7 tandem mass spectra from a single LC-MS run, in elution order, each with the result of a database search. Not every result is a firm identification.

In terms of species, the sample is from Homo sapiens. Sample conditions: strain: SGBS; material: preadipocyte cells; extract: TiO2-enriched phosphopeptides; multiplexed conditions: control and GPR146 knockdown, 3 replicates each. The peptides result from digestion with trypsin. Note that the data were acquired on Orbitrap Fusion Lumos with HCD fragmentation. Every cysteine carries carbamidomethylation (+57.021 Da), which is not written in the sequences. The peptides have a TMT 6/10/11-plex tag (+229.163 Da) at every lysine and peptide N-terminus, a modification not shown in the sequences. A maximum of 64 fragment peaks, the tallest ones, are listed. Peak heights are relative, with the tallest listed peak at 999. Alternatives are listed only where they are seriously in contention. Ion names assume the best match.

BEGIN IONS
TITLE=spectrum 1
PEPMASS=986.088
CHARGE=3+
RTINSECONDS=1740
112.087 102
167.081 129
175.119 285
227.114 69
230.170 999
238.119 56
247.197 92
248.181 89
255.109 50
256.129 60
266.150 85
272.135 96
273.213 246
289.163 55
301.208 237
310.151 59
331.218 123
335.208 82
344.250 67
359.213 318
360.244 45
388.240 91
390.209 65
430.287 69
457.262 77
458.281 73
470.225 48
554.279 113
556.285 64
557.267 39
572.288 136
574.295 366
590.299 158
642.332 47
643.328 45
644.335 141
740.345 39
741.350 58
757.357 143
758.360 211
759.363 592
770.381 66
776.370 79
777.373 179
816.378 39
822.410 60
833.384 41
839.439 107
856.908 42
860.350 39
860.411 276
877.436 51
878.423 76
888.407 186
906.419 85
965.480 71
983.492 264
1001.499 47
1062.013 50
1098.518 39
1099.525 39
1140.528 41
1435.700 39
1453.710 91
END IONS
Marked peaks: y(1) +R = 175.119; y(2) +N = 289.163; y(3) +T = 390.209; y(5) +PS = 574.295; b(1) +A = 301.208; b(2) +S = 388.240; b(4) +SD = 590.299; b(6) +GE = 776.370; b(7) +G = 833.384; y(2)-NH3 = 272.135; y(5)-H2O = 556.285; y(5)-NH3 = 557.267; y(8)-H3PO4 = 839.439; y(10)-H3PO4 = 983.492; y(11)-H3PO4 = 1098.518; b(3)-H2O = 457.262; b(4)-H2O = 572.288; b(6)-H2O = 758.360; b(16)-H3PO4++ = 888.407; a(1) = 273.213; a(2) = 360.244; int(PAS-H2O) = 238.119; int(PAS) = 256.129; int(PASVD) = 470.225; imm. R-NH3 = 112.087; intact tag = 230.170; b(6)-H2O iso1 = 759.363; b(6) iso1 = 777.373; y(11)-H3PO4 iso1 = 1099.525
Putative peptide: ASSDGEGT[Phospho]M[Oxidation]SRPASVDGSPVS[Phospho]PSTNR picked at isotope +2 (prob. 0.55); alternatively ASSDGEGTM[Oxidation]SRPAS[Phospho]VDGSPVS[Phospho]PSTNR picked at isotope +2 (prob. 0.20); alternatively ASSDGEGTM[Oxidation]S[Phospho]RPASVDGSPVS[Phospho]PSTNR picked at isotope +2 (prob. 0.20)

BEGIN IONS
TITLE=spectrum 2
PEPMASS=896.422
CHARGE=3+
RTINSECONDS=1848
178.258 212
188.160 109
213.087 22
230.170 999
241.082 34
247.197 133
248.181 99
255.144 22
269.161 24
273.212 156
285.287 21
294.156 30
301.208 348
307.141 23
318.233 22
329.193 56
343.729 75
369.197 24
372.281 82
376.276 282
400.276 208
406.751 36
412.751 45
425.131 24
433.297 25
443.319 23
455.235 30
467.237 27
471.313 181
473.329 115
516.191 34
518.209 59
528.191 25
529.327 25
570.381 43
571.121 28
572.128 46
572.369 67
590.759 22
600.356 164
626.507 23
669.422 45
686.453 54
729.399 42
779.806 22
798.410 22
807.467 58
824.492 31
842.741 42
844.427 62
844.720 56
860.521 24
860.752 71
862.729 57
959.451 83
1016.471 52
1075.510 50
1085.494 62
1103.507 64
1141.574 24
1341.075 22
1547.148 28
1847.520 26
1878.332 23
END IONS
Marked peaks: y(1) +K = 376.276; y(4) +PGR = 686.453; y(4)++ = 343.729; y(6) +SS = 860.521; b(1) +A = 301.208; b(2) +V = 400.276; b(3) +A = 471.313; b(4) +E = 600.356; b(5) +E = 729.399; b(6) +D = 844.427; b(7) +N[Deamidated] = 959.451; b(8) +G = 1016.471; y(3)-NH3 = 572.369; y(4)-NH3 = 669.422; b(9)-H3PO4 = 1085.494; a(1) = 273.212; a(2) = 372.281; a(3) = 443.319; intact tag = 230.170
Putative peptide: AVAEEDN[Deamidated]GS[Phospho]IGEETDSSPGRK (prob. 0.90)
Mods: deamidation on N7 and phosphorylation on S9 | Molecular formula: C101[13C]8H178N27[15N]2O47P

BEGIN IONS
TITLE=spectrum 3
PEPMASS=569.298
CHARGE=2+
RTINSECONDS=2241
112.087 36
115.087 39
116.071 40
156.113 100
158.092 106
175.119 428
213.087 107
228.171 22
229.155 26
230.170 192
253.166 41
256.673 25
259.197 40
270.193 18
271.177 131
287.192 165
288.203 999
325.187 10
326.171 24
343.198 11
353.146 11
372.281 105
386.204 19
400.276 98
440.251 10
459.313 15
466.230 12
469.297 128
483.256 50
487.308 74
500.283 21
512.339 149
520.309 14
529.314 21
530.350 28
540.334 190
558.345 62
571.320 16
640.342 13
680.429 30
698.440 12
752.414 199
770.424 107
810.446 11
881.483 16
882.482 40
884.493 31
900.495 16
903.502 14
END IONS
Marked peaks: y(1) +R = 175.119; y(2) +L = 288.203; y(4) +PD = 500.283; y(5) +A = 571.320; b(1) +G = 287.192; b(2) +L = 400.276; y(1)-NH3 = 158.092; y(2)-H2O = 270.193; y(2)-NH3 = 271.177; y(3)-NH3 = 386.204; y(4)-NH3 = 483.256; y(6)-H3PO4 = 640.342; b(3)-H3PO4 = 469.297; b(4)-H3PO4 = 540.334; b(6)-H3PO4 = 752.414; a(1) = 259.197; a(2) = 372.281; precursor-H3PO4++ = 520.309; int(PD) = 213.087; int(PDL) = 326.171; imm. R-NH3 = 112.087; intact tag = 230.170
Putative peptide: GLS[Phospho]APDLR (prob. 0.99)
Mods: phosphorylation on S3 | Molecular formula: C43[13C]4H82N12[15N]O17P | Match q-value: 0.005

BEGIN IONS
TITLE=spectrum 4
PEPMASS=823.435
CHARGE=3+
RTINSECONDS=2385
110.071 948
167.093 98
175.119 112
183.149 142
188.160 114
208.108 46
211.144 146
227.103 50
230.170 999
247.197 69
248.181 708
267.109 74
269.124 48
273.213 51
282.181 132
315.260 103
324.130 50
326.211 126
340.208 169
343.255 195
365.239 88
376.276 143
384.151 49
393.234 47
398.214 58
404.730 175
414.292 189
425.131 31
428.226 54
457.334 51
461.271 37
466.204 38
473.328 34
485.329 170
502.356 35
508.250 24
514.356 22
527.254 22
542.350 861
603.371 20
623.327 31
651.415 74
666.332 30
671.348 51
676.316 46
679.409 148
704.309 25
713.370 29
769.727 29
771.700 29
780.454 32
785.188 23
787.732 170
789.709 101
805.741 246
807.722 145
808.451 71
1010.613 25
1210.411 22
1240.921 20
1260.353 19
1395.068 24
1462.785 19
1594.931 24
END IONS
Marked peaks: y(1) +R = 175.119; b(1) +L = 343.255; b(2) +A = 414.292; b(3) +A = 485.329; b(4) +G = 542.350; b(5) +H = 679.409; b(5)++ = 340.208; b(6) +E = 808.451; b(6)++ = 404.730; b(7)++ +L = 461.271; y(4)-H3PO4 = 428.226; y(6)-H3PO4 = 713.370; a(1) = 315.260; a(3) = 457.334; a(4) = 514.356; a(5) = 651.415; a(6) = 780.454; int(PL-CO) = 183.149; int(PL) = 211.144; int(HE) = 267.109; int(PLA) = 282.181; int(GHE) = 324.130; int(HELQ) = 508.250; imm. H = 110.071; intact tag = 230.170
Putative peptide: LAAGHELQPLAIVDQ[Deamidated]RPS[Phospho]SR (prob. 0.60); alternatively LAAGHELQPLAIVDQRPS[Phospho]SR picked at isotope +1 (prob. 0.15); alternatively LAAGHELQPLAIVDQRPSS[Phospho]R picked at isotope +1 (prob. 0.10)

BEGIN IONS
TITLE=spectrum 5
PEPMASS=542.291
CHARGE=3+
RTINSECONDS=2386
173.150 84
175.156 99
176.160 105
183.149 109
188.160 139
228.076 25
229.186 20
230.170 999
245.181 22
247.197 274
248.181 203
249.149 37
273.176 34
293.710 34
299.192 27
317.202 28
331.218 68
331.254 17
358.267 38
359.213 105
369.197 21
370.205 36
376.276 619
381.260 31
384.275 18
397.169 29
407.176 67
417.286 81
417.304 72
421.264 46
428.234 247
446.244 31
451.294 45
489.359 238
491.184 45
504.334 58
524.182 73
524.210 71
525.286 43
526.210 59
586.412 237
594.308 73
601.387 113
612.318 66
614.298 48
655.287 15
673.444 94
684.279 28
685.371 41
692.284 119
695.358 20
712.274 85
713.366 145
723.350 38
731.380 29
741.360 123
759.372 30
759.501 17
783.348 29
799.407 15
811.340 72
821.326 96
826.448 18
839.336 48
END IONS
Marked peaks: y(1) +K = 376.276; y(2) +I = 489.359; y(2)++ = 245.181; y(3) +P = 586.412; y(3)++ = 293.710; y(4) +S = 673.444; b(1) +E = 359.213; b(2) +S[Phospho] = 526.210; b(5) +PSE = 839.336; y(1)-H2O = 358.267; b(2)-H3PO4 = 428.234; b(3)-H3PO4 = 525.286; b(4)-H3PO4 = 612.318; b(4)-H2O = 692.284; b(5)-H3PO4 = 741.360; b(5)-H2O = 821.326; a(1) = 331.218; a(5) = 811.340; intact tag = 230.170
Putative peptide: ES[Phospho]PSEISPIK (prob. 0.98)
Mods: phosphorylation on S2 | Molecular formula: C63[13C]8H120N13[15N]2O25P | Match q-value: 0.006

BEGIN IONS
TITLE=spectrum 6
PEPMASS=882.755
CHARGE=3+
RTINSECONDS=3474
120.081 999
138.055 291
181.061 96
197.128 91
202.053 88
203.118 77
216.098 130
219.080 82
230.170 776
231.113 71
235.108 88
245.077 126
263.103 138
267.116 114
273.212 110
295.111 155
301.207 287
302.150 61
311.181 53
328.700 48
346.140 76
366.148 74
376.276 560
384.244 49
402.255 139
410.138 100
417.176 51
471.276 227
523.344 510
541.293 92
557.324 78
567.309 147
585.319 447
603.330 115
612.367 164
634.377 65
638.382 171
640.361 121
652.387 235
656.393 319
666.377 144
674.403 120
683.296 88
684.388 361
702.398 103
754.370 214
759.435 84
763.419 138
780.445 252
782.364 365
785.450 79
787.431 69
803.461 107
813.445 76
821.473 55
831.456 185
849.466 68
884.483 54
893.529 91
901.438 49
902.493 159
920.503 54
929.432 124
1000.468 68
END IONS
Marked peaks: y(1) +K = 376.276; y(2) +F = 523.344; y(3) +E = 652.387; y(4) +Q = 780.445; y(5) +I = 893.529; b(1) +A = 301.207; b(2) +T = 402.255; b(4) +S[Phospho]N = 683.296; b(5) +V = 782.364; b(6) +F = 929.432; b(7) +A = 1000.468; y(3)-H2O = 634.377; y(4)-NH3 = 763.419; b(2)-H2O = 384.244; b(3)-H3PO4 = 471.276; b(4)-H3PO4 = 585.319; b(5)-H3PO4 = 684.388; b(6)-H3PO4 = 831.456; b(7)-H3PO4 = 902.493; a(1) = 273.212; a(5) = 754.370; a(6) = 901.438; int(QS) = 216.098; int(AM[Oxidation]) = 219.080; int(FD-CO) = 235.108; int(FD) = 263.103; int(M[Oxidation]F-CO) = 267.116; int(M[Oxidation]F) = 295.111; int(FAM[Oxidation]) = 366.148; int(M[Oxidation]FD) = 410.138; imm. F = 120.081; intact tag = 230.170
Putative peptide: ATS[Phospho]NVFAM[Oxidation]FDQSQIQEFK picked at isotope +1 (prob. 0.85)
Mods: phosphorylation on S3 and oxidation on M8 | Molecular formula: C109[13C]8H180N25[15N]2O38PS

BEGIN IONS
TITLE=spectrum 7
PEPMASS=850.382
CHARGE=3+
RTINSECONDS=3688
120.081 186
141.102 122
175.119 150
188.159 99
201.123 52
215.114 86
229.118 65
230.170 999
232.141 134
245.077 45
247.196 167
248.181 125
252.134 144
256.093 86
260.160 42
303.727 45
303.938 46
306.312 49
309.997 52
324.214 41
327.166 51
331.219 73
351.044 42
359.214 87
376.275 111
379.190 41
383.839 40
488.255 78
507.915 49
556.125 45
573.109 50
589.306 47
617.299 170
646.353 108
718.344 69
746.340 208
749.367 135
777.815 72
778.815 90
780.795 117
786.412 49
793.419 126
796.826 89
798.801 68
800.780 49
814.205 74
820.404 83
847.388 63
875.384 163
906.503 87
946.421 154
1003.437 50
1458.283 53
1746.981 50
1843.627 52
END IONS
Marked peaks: y(1) +R = 175.119; y(2) +G = 232.141; y(6) = 646.353; y(7) +F = 793.419; y(8) +I = 906.503; b(1) +E = 359.214; b(2) +E = 488.255; b(3) +E = 617.299; b(4) +E = 746.340; b(5) +E = 875.384; b(6) +A = 946.421; b(7) +G = 1003.437; y(2)-NH3 = 215.114; a(1) = 331.219; a(3) = 589.306; a(4) = 718.344; a(5) = 847.388; imm. F = 120.081; intact tag = 230.170
Putative peptide: EEEEEAGES[Phospho]VEDIFSEVVGR picked at isotope +1 (prob. 0.99)
Mods: phosphorylation on S9 | Molecular formula: C101[13C]4H164N24[15N]O46P | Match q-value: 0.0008